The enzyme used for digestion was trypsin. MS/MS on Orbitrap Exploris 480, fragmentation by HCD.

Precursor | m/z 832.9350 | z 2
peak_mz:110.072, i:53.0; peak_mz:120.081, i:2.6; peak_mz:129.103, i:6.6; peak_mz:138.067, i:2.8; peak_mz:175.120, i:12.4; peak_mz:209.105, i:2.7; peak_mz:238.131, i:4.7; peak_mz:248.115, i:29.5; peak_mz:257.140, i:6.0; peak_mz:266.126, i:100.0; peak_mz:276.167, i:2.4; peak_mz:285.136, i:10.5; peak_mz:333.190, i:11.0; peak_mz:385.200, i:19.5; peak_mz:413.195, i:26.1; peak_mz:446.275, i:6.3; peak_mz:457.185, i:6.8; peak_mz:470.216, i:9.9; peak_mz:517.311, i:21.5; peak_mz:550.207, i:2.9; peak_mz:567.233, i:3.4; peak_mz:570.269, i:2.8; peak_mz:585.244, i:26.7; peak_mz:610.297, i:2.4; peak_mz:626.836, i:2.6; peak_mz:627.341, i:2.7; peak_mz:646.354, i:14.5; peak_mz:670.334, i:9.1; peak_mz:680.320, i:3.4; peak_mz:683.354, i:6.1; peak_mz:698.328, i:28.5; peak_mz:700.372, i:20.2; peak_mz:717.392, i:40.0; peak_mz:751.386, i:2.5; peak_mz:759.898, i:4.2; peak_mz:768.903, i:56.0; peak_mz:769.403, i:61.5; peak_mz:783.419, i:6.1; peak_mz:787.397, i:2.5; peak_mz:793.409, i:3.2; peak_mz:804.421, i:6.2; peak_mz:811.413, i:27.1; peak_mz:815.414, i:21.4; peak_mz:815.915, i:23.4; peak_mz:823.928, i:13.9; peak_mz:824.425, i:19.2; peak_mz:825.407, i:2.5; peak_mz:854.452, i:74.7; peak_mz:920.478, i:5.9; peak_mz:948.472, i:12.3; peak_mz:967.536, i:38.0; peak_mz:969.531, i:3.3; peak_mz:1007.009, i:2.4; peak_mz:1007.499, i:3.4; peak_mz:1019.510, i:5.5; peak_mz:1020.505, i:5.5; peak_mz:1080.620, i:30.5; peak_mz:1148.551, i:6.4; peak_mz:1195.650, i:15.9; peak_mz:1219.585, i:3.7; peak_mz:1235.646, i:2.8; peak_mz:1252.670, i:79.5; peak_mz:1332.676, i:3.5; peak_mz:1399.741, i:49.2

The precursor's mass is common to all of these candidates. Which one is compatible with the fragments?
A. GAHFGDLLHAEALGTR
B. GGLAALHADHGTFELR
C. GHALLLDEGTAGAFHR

A (GAHFGDLLHAEALGTR).

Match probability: 99%
Fragment ions:
  110.072 imm(H)
  120.081 imm(F)
  175.120 y1
  209.105 int(AH)
  238.131 a3
  248.115 b3-18
  257.140 int(HF-28)
  266.126 b3
  276.167 y2
  285.136 int(HF)
  333.190 y3
  385.200 a4
  413.195 b4
  446.275 y4
  457.185 int(HFGD)
  470.216 b5
  517.311 y5
  567.233 b6-18
  585.244 b6
  610.297 b12^2
  626.836 y12^2
  627.341 y12^2 isotope
  646.354 y6
  670.334 a7
  680.320 b7-18
  698.328 b7
  700.372 y13^2
  717.392 y7
  759.898 y14-18^2
  768.903 y14^2
  769.403 y14^2 isotope
  783.419 a8
  793.409 b8-18
  804.421 y15^2
  811.413 b8
  823.928 precursor-18^2
  824.425 precursor-17^2
  854.452 y8
  920.478 a9
  948.472 b9
  967.536 y9
  1019.510 b10
  1020.505 b10 isotope
  1080.620 y10
  1148.551 b11
  1195.650 y11
  1219.585 b12
  1235.646 y12-17
  1252.670 y12
  1332.676 b13
  1399.741 y13